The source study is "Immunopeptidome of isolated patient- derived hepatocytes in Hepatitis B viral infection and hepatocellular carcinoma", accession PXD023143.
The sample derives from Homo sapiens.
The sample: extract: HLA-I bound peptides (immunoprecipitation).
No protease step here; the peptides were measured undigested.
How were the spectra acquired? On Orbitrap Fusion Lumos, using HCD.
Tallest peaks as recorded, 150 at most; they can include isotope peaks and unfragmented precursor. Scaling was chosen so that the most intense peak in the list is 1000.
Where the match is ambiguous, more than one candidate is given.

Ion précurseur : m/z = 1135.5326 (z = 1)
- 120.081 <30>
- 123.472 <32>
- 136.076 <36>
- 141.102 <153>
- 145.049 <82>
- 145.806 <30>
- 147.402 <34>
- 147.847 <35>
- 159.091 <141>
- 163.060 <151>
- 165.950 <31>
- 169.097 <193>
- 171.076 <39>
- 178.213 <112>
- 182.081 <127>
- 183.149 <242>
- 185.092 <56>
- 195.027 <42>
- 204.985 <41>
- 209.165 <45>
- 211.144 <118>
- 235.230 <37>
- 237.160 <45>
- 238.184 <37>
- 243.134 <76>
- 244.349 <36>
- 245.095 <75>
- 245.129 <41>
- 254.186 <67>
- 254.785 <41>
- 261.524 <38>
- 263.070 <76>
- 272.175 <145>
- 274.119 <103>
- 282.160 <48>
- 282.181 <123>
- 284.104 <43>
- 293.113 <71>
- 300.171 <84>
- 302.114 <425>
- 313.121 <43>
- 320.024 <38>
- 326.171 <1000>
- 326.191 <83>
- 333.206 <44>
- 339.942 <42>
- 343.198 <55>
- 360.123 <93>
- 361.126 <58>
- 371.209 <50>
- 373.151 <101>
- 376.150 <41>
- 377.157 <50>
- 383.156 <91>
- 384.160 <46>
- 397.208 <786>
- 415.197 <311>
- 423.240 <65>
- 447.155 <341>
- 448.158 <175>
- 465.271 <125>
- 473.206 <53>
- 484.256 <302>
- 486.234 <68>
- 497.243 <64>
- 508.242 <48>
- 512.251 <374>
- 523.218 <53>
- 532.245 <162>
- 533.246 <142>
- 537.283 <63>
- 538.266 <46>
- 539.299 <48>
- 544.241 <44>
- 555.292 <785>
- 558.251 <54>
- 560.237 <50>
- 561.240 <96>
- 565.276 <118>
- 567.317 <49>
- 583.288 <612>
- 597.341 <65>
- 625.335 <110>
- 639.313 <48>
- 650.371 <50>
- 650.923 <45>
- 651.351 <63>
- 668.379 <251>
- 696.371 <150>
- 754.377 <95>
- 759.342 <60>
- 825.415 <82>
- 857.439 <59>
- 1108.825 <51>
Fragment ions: immonium Y 136.076 | a2 141.102 | immonium W 159.091 | b2 169.097 | y1 182.081 | a3 254.186 | b3 282.181 | y2-18 293.113 | internal PID 326.171 | b4 397.208 | internal IDW 415.197 | internal PIDW 512.251 | internal DWIE 544.241 | a5 555.292 | b5-18 565.276 | b5 583.288 | internal PIDWI 625.335 | a6 668.379 | b6 696.371 | internal PIDWIE 754.377 | b7 825.415
Candidate: APIDWIEEY, probability 0.99
Modified residues: none
Formula: C54H74N10O17
Calculated monoisotopic mass: 1134.5233 Da
Cleavages seen: 7 of 8
Protein: Alpha-1,3/1,6-mannosyltransferase ALG2 (ALG2, Q9H553)
Protein's organism: Homo sapiens
Precursor neutral mass: 1134.525 Da